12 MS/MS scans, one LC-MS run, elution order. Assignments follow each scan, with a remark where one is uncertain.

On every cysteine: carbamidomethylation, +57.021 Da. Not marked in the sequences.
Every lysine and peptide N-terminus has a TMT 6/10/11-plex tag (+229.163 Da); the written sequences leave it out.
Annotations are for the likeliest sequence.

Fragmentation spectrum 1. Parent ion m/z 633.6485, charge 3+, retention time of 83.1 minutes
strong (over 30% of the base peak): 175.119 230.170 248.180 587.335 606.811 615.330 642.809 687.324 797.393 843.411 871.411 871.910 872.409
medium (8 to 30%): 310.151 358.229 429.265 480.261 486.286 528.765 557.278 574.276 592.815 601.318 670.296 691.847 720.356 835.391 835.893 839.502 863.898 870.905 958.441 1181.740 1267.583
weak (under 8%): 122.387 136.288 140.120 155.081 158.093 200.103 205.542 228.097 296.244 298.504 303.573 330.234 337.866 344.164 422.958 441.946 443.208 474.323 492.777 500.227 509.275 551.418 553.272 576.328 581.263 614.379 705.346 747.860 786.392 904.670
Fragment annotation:
* 155.081 = internal-GP
* 158.093 = y1-NH3
* 175.119 = y1
* 200.103 = internal-AAG
* 228.097 = internal-P[+15.9949]GG
* 230.170 = cleaved tag
* 330.234 = a2
* 344.164 = y7++
* 358.229 = b2
* 429.265 = b3
* 443.208 = y4-NH3
* 486.286 = b4
* 500.227 = y5-NH3
* 528.765 = b9++
* 557.278 = b10++
* 574.276 = y6
* 587.335 = a5
* 606.811 = b11++
* 615.330 = b5
* 642.809 = y13++
* 670.296 = y7-NH3
* 687.324 = y7
* 691.847 = b13++
* 720.356 = b14++
* 786.392 = y8
* 797.393 = b16++
* 843.411 = y9
* 958.441 = y10
* 1267.583 = y13-NH3
ID: GAAGEP[+15.9949]GRDGVP[+15.9949]GGPGMR
Estimated confidence: more likely than not

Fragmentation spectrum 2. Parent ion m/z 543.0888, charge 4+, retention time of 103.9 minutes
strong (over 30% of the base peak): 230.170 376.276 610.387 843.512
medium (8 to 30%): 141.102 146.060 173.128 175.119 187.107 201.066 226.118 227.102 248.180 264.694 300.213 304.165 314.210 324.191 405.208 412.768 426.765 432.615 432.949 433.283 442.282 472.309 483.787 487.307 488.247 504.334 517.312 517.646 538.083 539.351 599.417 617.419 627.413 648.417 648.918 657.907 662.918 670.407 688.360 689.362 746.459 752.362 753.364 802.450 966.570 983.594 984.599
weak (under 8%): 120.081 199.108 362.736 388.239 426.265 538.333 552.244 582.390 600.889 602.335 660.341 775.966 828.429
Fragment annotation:
* 230.170 = cleaved tag
* 314.210 = b4++
* 362.736 = b5++
* 376.276 = y1
* 426.265 = b2-NH3
* 426.765 = b6++
* 483.787 = b7++
* 487.307 = y2-NH3
* 504.334 = y2
* 517.312 = b10+++
* 517.646 = b10+++ 13C
* 538.083 = precursor-NH3++++
* 538.333 = precursor-NH3++++ 13C
* 539.351 = b3-NH3
* 599.417 = a4
* 600.889 = y6++
* 610.387 = b4-NH3
* 617.419 = y3
* 627.413 = b4
* 657.907 = y7++
* 746.459 = y4
* 843.512 = y5
* 966.570 = b7
ID: RGLAPQNKPELQK picked at isotope +3
Estimated confidence: almost certain
Protein match: Protein FAM107B (FAM107B, Q9H098)
Position in protein: 43-55
Order not fixed by the main ion series: R1-A4

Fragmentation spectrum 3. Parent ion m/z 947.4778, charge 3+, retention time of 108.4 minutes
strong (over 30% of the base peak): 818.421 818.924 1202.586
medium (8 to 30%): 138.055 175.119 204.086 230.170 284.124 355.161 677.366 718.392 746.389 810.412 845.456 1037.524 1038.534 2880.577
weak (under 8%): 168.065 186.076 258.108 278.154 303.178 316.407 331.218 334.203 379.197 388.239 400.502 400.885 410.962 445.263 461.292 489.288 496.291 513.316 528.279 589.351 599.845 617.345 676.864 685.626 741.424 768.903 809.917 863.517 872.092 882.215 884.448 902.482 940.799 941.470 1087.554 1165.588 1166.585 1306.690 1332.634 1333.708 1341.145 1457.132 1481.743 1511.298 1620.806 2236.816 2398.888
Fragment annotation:
* 175.119 = y1
* 230.170 = cleaved tag
* 258.108 = internal-GEA
* 284.124 = internal-PGE
* 303.178 = y3
* 331.218 = b1
* 355.161 = internal-PGEA
* 388.239 = b2
* 461.292 = a3
* 489.288 = b3
* 496.291 = y5-NH3
* 513.316 = y5
* 589.351 = a4
* 617.345 = b4
* 676.864 = y12++
* 677.366 = y12++ 13C
* 718.392 = a5
* 746.389 = b5
* 809.917 = y15-NH3++
* 810.412 = y15-NH3++ 13C
* 818.421 = y15++
* 818.924 = y15++ 13C
* 845.456 = b6
* 902.482 = b7
* 940.799 = precursor-NH3+++
* 1037.524 = y9-NH3
* 1038.534 = y9-NH3 13C
* 1087.554 = b9
* 1165.588 = y10-NH3
* 1166.585 = y10-NH3 13C
* 1202.586 = b10
ID: TGTQEVGGQDPGEAVQPCRQPLGAR picked at isotope +3
Estimated confidence: almost certain
Protein match: Opioid growth factor receptor (OGFR, Q9NZT2)
Position in protein: 426-450
Order not fixed by the main ion series: G8-Q9, P11-E13, A14-Q20, P21-L22, G23-A24

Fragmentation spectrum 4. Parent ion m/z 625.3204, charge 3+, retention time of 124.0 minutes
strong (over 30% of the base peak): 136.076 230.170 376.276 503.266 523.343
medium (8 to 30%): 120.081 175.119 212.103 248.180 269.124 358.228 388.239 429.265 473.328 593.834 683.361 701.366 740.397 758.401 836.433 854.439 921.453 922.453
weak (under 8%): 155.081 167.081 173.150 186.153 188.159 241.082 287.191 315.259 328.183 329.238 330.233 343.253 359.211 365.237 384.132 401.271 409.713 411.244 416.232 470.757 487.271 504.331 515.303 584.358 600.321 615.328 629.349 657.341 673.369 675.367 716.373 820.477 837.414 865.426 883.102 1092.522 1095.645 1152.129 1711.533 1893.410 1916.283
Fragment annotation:
* 120.081 = imm F
* 136.076 = imm Y
* 155.081 = internal-GP
* 212.103 = internal-PN
* 230.170 = cleaved tag
* 269.124 = internal-GPN
* 287.191 = b1
* 376.276 = y1
* 388.239 = b2
* 503.266 = b3
* 523.343 = y2
* 600.321 = b4
* 673.369 = a5
* 701.366 = b5
* 740.397 = y4
* 837.414 = y5-NH3
* 854.439 = y5
* 921.453 = b7
* 922.453 = b7 13C
ID: GTDPTYGPNGCFK picked at isotope +2
Estimated confidence: almost certain
Protein match: Inhibitor of nuclear factor kappa-B kinase subunit beta (IKBKB, O14920)
Position in protein: 289-301
Order not fixed by the main ion series: Y6-G7, G10-C11

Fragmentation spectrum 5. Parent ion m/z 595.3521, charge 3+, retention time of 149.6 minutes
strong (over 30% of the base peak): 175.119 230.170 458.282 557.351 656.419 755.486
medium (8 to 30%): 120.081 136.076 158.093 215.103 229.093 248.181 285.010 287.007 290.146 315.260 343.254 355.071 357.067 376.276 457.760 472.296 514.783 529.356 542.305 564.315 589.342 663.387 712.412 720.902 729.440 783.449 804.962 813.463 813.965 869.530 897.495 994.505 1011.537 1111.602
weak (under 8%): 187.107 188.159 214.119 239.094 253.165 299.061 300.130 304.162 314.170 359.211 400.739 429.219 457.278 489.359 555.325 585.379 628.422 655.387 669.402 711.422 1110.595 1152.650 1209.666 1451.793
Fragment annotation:
* 158.093 = y1-NH3
* 175.119 = y1
* 187.107 = internal-DV-CO
* 214.119 = internal-VN
* 215.103 = internal-DV
* 229.093 = internal-NN
* 230.170 = cleaved tag
* 290.146 = y2
* 300.130 = internal-NNA
* 314.170 = internal-DVV
* 315.260 = a1
* 343.254 = b1
* 400.739 = y7++
* 429.219 = y3-NH3
* 457.760 = y8++
* 458.282 = b2
* 514.783 = y9++
* 529.356 = a3
* 542.305 = y4-NH3
* 557.351 = b3
* 564.315 = y10++
* 589.342 = precursor-NH3+++
* 628.422 = a4
* 655.387 = y5-NH3
* 656.419 = b4
* 663.387 = y12++
* 711.422 = y6-H2O
* 712.412 = y6-NH3
* 720.902 = y13++
* 729.440 = y6
* 755.486 = b5
* 783.449 = y7-NH3
* 804.962 = b13++
* 869.530 = b6
* 897.495 = y8-NH3
* 1011.537 = y9-NH3
* 1110.595 = y10-NH3
* 1111.602 = y10-NH3 13C
* 1209.666 = y11-NH3
ID: IDVVVNNAGILRDR picked at isotope +1
Estimated confidence: almost certain
Protein match: Peroxisomal multifunctional enzyme type 2 (HSD17B4, P51659)
Position in protein: 93-106
Order not fixed by the main ion series: G9-R12

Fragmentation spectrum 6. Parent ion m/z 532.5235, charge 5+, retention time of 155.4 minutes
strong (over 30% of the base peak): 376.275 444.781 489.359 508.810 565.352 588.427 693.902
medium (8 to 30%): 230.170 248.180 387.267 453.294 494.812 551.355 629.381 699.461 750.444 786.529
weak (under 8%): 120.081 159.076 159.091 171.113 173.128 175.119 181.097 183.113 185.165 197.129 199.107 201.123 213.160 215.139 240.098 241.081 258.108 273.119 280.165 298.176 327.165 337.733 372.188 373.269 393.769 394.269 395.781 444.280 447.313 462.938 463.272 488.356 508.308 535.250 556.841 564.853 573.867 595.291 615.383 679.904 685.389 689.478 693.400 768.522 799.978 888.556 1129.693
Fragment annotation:
* 159.076 = internal-TG
* 171.113 = internal-PT-CO
* 173.128 = internal-VT-CO
* 181.097 = internal-PT-H2O
* 183.113 = internal-VT-H2O
* 185.165 = internal-IV-CO
* 199.107 = internal-PT
* 201.123 = internal-VT
* 213.160 = internal-IV
* 230.170 = cleaved tag
* 240.098 = internal-QE-H2O
* 258.108 = internal-QE
* 273.119 = internal-TGN
* 280.165 = internal-PTV-H2O
* 298.176 = internal-PTV
* 337.733 = b2++
* 372.188 = internal-VTGN
* 376.275 = y1
* 387.267 = b3++
* 393.769 = y5++
* 394.269 = y5++ 13C
* 444.781 = b4++
* 489.359 = y2
* 508.810 = b5++
* 556.841 = b6-NH3++
* 565.352 = b6++
* 588.427 = y3
* 629.381 = b7++
* 685.389 = b8-NH3++
* 689.478 = y4
* 693.902 = b8++
* 750.444 = b9++
* 768.522 = y5-H2O
* 786.529 = y5
* 799.978 = b10++
* 888.556 = b4
* 1129.693 = b6
ID: SKVDQIQEIVTGNPTVIK picked at isotope +2
Estimated confidence: almost certain
Protein match: Ras GTPase-activating-like protein IQGAP1 (IQGAP1, P46940)
Position in protein: 1036-1053
Order not fixed by the main ion series: S1-K2, T11-N13

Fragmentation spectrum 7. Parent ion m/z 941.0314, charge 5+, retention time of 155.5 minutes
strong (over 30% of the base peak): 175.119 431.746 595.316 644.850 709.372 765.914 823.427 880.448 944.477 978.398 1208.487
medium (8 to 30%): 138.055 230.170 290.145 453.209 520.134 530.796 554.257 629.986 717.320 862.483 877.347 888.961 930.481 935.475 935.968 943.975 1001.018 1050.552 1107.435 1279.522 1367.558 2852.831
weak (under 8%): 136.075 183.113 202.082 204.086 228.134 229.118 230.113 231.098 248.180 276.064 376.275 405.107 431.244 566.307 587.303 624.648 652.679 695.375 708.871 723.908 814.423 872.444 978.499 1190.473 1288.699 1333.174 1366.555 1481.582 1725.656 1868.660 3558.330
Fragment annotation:
* 136.075 = imm Y
* 175.119 = y1
* 202.082 = internal-SN
* 228.134 = internal-NI
* 229.118 = internal-EV
* 230.113 = internal-TQ
* 230.170 = cleaved tag
* 231.098 = internal-TE
* 276.064 = internal-CD
* 290.145 = y2
* 405.107 = internal-CDE
* 431.746 = b3++
* 453.209 = y3
* 520.134 = internal-CDED
* 530.796 = b5++
* 554.257 = y4
* 595.316 = b6++
* 644.850 = b7++
* 709.372 = b8++
* 717.320 = y5
* 765.914 = b9++
* 814.423 = b10-H2O++
* 823.427 = b10++
* 862.483 = b3
* 877.347 = y6
* 880.448 = b11++
* 935.475 = b12-H2O++
* 935.968 = b12-NH3++
* 944.477 = b12++
* 978.398 = y7
* 1001.018 = b13++
* 1050.552 = b14++
* 1107.435 = y8
* 1190.473 = y9-H2O
* 1208.487 = y9
* 1279.522 = y10
* 1288.699 = b7
* 1366.555 = y11
* 1367.558 = y11 13C
* 1481.582 = y12
* 1725.656 = y14
* 1868.660 = y15-NH3
ID: KCDPTEVELDNQIVTATQSNICDEDSATETCYTYDR picked at isotope +1
Estimated confidence: highly likely
Lower-ranked matches: KCDPTEVELDNQIVTATQSN[+0.9840]ICDEDSATETCYTYDR [less likely]
Protein match: Immunoglobulin J chain (JCHAIN, P01591)
Position in protein: 93-128
Order not fixed by the main ion series: K1-D3, P4-T5, T15-C22, D23-E24

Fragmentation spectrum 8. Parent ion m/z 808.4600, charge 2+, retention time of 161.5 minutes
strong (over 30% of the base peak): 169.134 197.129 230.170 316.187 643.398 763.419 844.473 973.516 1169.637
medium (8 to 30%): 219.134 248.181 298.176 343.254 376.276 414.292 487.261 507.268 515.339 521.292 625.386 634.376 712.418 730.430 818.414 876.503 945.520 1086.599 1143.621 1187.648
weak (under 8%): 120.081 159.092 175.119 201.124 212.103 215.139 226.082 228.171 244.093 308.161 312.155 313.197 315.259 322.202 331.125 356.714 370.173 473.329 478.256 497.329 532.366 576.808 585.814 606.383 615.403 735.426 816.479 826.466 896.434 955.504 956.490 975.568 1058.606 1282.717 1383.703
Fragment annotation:
* 169.134 = internal-PV-CO
* 197.129 = internal-PV
* 201.124 = y2-H2O
* 215.139 = internal-IT
* 219.134 = y2
* 226.082 = internal-NE-H2O
* 230.170 = cleaved tag
* 244.093 = internal-NE
* 298.176 = y3-H2O
* 315.259 = a1
* 316.187 = y3
* 331.125 = internal-SNE
* 343.254 = b1
* 414.292 = b2
* 497.329 = b3-H2O
* 515.339 = b3
* 615.403 = a4
* 625.386 = b4-H2O
* 643.398 = b4
* 712.418 = b5-H2O
* 730.430 = b5
* 816.479 = a6
* 826.466 = b6-H2O
* 844.473 = b6
* 945.520 = a7
* 955.504 = b7-H2O
* 956.490 = b7-NH3
* 973.516 = b7
* 1058.606 = a8
* 1086.599 = b8
* 1169.637 = b9-H2O
* 1187.648 = b9
* 1282.717 = b10-H2O
ID: LATQSNEITIPVT
Estimated confidence: almost certain
Error: +1.4 ppm
Protein match: Heat shock protein beta-1 (HSPB1, P04792)
Position in protein: 172-184
Order not fixed by the main ion series: V12-T13

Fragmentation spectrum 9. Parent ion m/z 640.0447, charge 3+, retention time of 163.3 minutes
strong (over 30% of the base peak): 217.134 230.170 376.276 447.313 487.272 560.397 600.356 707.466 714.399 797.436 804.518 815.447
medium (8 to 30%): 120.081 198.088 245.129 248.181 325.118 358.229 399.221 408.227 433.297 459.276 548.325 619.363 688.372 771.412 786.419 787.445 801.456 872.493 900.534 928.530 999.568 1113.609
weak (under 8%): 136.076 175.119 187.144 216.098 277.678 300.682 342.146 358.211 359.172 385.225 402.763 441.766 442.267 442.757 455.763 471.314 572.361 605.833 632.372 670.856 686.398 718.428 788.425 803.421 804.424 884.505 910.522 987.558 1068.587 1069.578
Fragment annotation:
* 120.081 = imm F
* 198.088 = internal-NT-H2O
* 216.098 = internal-NT
* 217.134 = internal-PF-CO
* 230.170 = cleaved tag
* 245.129 = internal-PF
* 358.211 = internal-PFL
* 358.229 = b1
* 359.172 = internal-NPF
* 376.276 = y1
* 402.763 = y5++
* 442.267 = internal-LNTL
* 447.313 = y2
* 459.276 = a2
* 487.272 = b2
* 560.397 = y3
* 572.361 = a3
* 600.356 = b3
* 707.466 = y4
* 714.399 = b4
* 797.436 = b5-H2O
* 804.518 = y5
* 815.447 = b5
* 900.534 = a6
* 910.522 = b6-H2O
* 928.530 = b6
* 999.568 = b7
* 1113.609 = b8
ID: QELNTLANPFLAK picked at isotope +1
Estimated confidence: almost certain
Protein match: Alpha-hemoglobin-stabilizing protein (AHSP, Q9NZD4)
Position in protein: 72-84
Order not fixed by the main ion series: none

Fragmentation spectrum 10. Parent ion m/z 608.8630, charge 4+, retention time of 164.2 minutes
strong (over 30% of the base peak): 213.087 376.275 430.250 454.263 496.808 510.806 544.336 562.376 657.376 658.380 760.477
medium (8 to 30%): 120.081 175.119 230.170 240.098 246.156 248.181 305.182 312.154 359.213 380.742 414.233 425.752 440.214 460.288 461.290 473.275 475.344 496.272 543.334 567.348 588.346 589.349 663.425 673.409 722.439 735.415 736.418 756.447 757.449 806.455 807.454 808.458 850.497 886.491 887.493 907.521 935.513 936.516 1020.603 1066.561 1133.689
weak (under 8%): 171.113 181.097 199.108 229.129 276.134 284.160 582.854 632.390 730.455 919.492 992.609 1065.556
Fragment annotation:
* 230.170 = cleaved tag
* 305.182 = b3++
* 312.154 = internal-PDV
* 359.213 = b1
* 376.275 = y1
* 380.742 = y5++
* 425.752 = b5++
* 440.214 = internal-PDVQ
* 454.263 = b6++
* 475.344 = y2
* 496.272 = b2
* 510.806 = b7++
* 562.376 = y3
* 567.348 = b8++
* 663.425 = y4
* 722.439 = b4
* 760.477 = y5
* 850.497 = b5
* 907.521 = b6
* 992.609 = a7
* 1020.603 = b7
* 1133.689 = b8
ID: EHLLQGLLPDVQVPTSVK picked at isotope +1
Estimated confidence: almost certain
Protein match: Structural maintenance of chromosomes flexible hinge domain-containing protein 1 (SMCHD1, A6NHR9)
Position in protein: 1102-1119
Order not fixed by the main ion series: P9-V13

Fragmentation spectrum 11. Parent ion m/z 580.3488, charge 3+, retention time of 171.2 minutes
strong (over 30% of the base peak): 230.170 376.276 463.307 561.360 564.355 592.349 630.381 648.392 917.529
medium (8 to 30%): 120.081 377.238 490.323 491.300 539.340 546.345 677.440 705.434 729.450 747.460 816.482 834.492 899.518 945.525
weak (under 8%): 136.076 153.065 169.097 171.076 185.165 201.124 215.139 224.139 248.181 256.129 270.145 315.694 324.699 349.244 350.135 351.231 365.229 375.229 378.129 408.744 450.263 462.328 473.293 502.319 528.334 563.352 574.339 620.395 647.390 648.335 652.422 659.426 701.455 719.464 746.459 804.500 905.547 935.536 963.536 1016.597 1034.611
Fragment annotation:
* 120.081 = imm F
* 201.124 = internal-TV
* 215.139 = internal-LT
* 230.170 = cleaved tag
* 349.244 = a1
* 376.276 = y1
* 377.238 = b1
* 462.328 = a2
* 473.293 = y2-H2O
* 490.323 = b2
* 491.300 = y2
* 561.360 = b3
* 574.339 = y3-H2O
* 592.349 = y3
* 620.395 = a4
* 630.381 = b4-H2O
* 648.392 = b4
* 705.434 = y4
* 719.464 = a5
* 729.450 = b5-H2O
* 747.460 = b5
* 804.500 = y5
* 816.482 = b6-H2O
* 834.492 = b6
* 905.547 = y6
* 917.529 = b7-H2O
* 935.536 = b7
* 1016.597 = b8-H2O
* 1034.611 = b8
ID: FLASVSTVLTS[+27.9949]K
Estimated confidence: about even
Lower-ranked matches: FLASVSTVLT[+27.9949]SK [less likely]; FLASVST[+27.9949]VLTSK [less likely]

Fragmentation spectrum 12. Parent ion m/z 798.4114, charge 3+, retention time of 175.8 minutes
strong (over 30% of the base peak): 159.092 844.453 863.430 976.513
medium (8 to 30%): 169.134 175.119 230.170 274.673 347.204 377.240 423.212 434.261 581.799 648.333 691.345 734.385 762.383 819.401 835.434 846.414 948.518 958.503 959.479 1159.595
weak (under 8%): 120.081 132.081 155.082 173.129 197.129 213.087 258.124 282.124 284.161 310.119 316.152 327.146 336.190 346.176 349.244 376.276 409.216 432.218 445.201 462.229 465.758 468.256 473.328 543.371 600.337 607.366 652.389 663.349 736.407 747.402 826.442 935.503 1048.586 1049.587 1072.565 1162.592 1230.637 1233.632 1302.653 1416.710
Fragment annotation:
* 120.081 = imm F
* 155.082 = internal-GP
* 159.092 = imm W
* 169.134 = internal-PV-CO
* 175.119 = y1
* 197.129 = internal-PV
* 213.087 = internal-DP
* 230.170 = cleaved tag
* 258.124 = internal-WA
* 284.161 = internal-PVS
* 316.152 = internal-SLD
* 347.204 = y3
* 349.244 = a1
* 377.240 = b1
* 434.261 = b2
* 445.201 = y4-NH3
* 462.229 = y4
* 648.333 = y6
* 663.349 = a4
* 691.345 = b4
* 734.385 = a5
* 747.402 = y7
* 762.383 = b5
* 826.442 = y8-H2O
* 835.434 = a6
* 844.453 = y8
* 863.430 = b6
* 948.518 = a7
* 958.503 = b7-H2O
* 959.479 = y9
* 976.513 = b7
* 1072.565 = y10
* 1159.595 = y11
* 1162.592 = b8
* 1230.637 = y12
* 1233.632 = b9
* 1302.653 = b10-H2O
* 1416.710 = y13
ID: FGPCATLWASLDPVSVDTAR picked at isotope +1
Estimated confidence: almost certain
Protein match: FH1/FH2 domain-containing protein 1 (FHOD1, Q9Y613)
Position in protein: 647-666
Order not fixed by the main ion series: P3-C4, S15-V16, T18-A19

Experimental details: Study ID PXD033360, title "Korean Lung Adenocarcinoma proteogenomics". This one is from Homo sapiens. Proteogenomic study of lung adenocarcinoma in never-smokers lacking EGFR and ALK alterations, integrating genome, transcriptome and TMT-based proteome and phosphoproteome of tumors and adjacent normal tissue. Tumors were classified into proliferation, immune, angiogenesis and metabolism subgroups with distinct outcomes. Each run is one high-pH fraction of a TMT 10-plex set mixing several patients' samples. Recorded for this sample: material: lung tissue; clinical group: never-smoker lung adenocarcinoma without EGFR or ALK alteration; extract: tryptic peptides, high-pH reversed-phase fraction, global proteome; fraction: 16. Proteins were proteolysed with trypsin. Instrument = Q Exactive; fragmentation = HCD.